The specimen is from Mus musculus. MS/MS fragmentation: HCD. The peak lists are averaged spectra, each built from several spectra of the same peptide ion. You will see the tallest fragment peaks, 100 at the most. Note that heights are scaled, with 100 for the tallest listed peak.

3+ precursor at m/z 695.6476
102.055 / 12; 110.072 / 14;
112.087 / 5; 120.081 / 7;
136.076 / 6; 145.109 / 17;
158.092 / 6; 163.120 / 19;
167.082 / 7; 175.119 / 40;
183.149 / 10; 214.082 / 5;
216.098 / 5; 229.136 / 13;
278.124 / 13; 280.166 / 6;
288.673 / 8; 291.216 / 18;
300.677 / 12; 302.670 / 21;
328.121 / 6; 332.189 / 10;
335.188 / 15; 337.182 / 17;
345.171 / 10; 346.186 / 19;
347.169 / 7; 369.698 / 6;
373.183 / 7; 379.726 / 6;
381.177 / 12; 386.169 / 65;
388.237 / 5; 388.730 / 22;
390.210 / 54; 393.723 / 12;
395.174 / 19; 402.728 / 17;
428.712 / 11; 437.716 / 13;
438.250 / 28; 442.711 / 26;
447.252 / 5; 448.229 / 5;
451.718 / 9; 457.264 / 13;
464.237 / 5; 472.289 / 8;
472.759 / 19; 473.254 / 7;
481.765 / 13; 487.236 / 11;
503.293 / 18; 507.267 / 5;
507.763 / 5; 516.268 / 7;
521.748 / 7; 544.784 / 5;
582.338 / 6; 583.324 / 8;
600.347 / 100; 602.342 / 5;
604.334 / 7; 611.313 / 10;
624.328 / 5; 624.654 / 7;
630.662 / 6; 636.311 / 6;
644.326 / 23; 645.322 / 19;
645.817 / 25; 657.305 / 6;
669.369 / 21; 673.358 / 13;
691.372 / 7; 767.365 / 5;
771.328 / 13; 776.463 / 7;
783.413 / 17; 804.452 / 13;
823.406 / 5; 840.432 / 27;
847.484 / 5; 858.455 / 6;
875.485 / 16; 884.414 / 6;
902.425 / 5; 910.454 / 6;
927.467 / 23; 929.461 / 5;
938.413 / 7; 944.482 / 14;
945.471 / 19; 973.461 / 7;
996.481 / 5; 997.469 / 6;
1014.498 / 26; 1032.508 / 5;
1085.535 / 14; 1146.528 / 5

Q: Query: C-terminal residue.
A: Arginine, i.e. R.

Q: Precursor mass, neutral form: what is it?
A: Mass (neutral) 2083.921 Da, computed as (m/z − 1.00728) × 3.

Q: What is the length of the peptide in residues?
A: Number of residues: 17.

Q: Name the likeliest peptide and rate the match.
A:
  [+144.1021]-SRS[+79.9663]FSLASSGNS[+79.9663]PISQR (very likely)
  [+144.1021]-S[+79.9663]RSFSLASSGNS[+79.9663]PISQR (long shot)

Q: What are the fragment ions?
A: immonium R-NH3 (112.087), immonium F (120.081), intact tag (145.109), y1-NH3 (158.092), y1 (175.119), internal SQ (216.098), b3-H3PO4^2 (229.136), b3^2 (278.124), y5^2 (300.677), b4-H3PO4^2 (302.670), y6-H3PO4^2 (335.188), b5-H3PO4^2 (346.186), y3-NH3 (373.183), b5-H2O^2 (386.169), y3 (390.210), b5^2 (395.174), b6-H3PO4^2 (402.728), b7-H3PO4^2 (438.250), b6-H2O^2 (442.711), b6^2 (451.718), b3-H3PO4 (457.264), y9-H3PO4^2 (464.237), b8-H3PO4^2 (481.765), b7^2 (487.236), y4 (503.293), b8-H2O^2 (521.748), y5-H2O (582.338), y5-NH3 (583.324), y5 (600.347), b4-H3PO4 (604.334), y6-H3PO4 (669.369), b5-H2O (771.328), y7-H3PO4 (783.413), b6-H3PO4 (804.452), y8-H3PO4 (840.432), b7-H3PO4 (875.485), b6-H2O (884.414), b6 (902.425), y9-H3PO4 (927.467), y8 (938.413), a7 (945.471), b7 (973.461), y10-H3PO4 (1014.498), y11-H3PO4 (1085.535)

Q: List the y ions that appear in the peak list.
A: y1, y3, y4, y5 and y8.